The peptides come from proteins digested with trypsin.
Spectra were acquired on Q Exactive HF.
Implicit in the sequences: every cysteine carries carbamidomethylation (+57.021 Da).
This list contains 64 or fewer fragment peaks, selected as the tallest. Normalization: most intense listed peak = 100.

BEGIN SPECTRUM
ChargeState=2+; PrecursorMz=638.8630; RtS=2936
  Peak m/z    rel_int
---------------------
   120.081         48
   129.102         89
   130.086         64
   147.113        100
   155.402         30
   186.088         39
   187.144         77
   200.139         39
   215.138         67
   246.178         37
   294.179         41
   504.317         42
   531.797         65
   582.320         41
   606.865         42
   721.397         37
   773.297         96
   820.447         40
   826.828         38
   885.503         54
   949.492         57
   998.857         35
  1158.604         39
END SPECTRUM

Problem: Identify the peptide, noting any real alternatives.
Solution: LTIEVM(ox)KEAVK
Conf.: 99%
Could also be: none

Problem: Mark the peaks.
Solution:
y1	147.113
y1-H2O	129.102
a2	187.144
b2	215.138
y9^2+	531.797
y1-NH3	130.086
y8	949.492
y8-CH4SO	885.503
p-CH4SO^2+	606.865
y10^2+	582.320
y7	820.447
y2	246.178
y6	721.397

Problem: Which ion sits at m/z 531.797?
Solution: The ion observed at m/z 531.797 is y9^2+. It represents the last 9 residues (IEVMKEAVK), charge 2+.

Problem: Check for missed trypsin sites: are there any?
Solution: 1 in total, after K7.